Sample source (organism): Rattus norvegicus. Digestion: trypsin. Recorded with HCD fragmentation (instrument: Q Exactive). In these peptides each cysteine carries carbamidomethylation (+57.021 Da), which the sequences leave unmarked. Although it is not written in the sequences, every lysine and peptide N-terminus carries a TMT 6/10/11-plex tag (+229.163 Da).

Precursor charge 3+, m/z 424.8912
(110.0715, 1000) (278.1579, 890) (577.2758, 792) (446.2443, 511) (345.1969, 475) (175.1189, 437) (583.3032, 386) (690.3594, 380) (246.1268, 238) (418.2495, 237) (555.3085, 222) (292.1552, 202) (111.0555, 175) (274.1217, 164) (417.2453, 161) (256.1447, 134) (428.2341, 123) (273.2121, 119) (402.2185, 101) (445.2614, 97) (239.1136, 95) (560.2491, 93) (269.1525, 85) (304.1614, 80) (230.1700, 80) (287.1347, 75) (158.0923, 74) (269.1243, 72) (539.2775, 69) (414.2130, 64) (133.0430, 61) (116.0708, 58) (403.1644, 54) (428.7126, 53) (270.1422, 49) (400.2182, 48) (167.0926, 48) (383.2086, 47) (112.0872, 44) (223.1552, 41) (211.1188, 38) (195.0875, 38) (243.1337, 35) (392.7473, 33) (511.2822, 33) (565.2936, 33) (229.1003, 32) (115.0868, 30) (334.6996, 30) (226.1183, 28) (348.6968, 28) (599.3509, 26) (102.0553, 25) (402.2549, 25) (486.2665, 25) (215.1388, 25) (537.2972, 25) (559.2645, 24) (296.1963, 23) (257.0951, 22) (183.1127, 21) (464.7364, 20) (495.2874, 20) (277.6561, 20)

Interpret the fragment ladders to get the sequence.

Precursor m/z = 424.8912, charge = 3+, neutral mass = 1271.652 Da.

For the y series, read from the C-terminus and start from water plus a proton (19.018):
y1 175.1189: +156.1011 = R
y2 304.1614: +129.0425 = E
y3 417.2453: +113.0839 = L/I
y4 577.2758: +160.0305 = C(+57.02)
y5 690.3594: +113.0836 = L/I
Subtracting the last y ion from MH+: 582.30 = residues left unassigned

b ions read from the N-terminal end; the starting point is a proton (1.007):
b1 345.1969: +344.1896 = D with the terminal +229.16
b2 446.2443: +101.0474 = T
b3 583.3032: +137.0589 = H

The peptide comes out as DTHICLER, calculated mass 1271.650 Da. The mass differences alone cannot distinguish L from I.

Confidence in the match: 99%
Peaks accounted for:
| m/z | ion |
|---|---|
| 102.0553 | Imm-E |
| 110.0715 | Imm-H |
| 112.0872 | Imm-R-NH3 |
| 133.0430 | Imm-C(cam) |
| 158.0923 | y1-NH3 |
| 175.1189 | y1 |
| 211.1188 | int(TH-CO) |
| 215.1388 | int(LE-CO) |
| 230.1700 | tag ion |
| 239.1136 | int(TH) |
| 243.1337 | int(LE) |
| 246.1268 | int(IC-CO) |
| 274.1217 | int(IC) |
| 287.1347 | y2-NH3 |
| 292.1552 | b3^2+ |
| 304.1614 | y2 |
| 345.1969 | b1 |
| 348.6968 | b4^2+ |
| 400.2182 | y3-NH3 |
| 403.1644 | int(CLE) |
| 414.2130 | y6^2+ |
| 417.2453 | y3 |
| 418.2495 | a2 |
| 428.2341 | b2-H2O |
| 428.7126 | b5^2+ |
| 446.2443 | b2 |
| 464.7364 | y7^2+ |
| 555.3085 | a3 |
| 559.2645 | y4-H2O |
| 560.2491 | y4-NH3 |
| 565.2936 | b3-H2O |
| 577.2758 | y4 |
| 583.3032 | b3 |
| 690.3594 | y5 |